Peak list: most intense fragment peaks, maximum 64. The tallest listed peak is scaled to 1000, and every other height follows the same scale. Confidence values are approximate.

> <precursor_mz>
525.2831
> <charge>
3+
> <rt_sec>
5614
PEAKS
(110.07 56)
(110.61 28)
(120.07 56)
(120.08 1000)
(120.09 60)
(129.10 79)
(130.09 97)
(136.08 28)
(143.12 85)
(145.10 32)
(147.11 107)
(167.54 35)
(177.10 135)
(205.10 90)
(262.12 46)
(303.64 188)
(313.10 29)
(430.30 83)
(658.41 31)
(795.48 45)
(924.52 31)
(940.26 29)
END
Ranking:
* FGFGIQEHIDLGIK: strong
Error: -1.6 ppm
Explained intensity: 76%
Neutral mass: 1572.827 Da
Fragment matches:
  120.08 immonium F
  177.10 a2
  147.11 y1
  130.09 y1-NH3
  205.10 b2
  430.30 y4
  129.10 y1-H2O
  110.07 immonium H
  262.12 internal GFG
  795.48 y7
  924.52 y8
  658.41 y6

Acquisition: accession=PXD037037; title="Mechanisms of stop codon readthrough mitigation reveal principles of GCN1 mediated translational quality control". Organisms in this study: Caenorhabditis elegans and Homo sapiens. Cleavage enzyme: trypsin. Tandem mass spectra were obtained on Q Exactive HF by means of HCD fragmentation.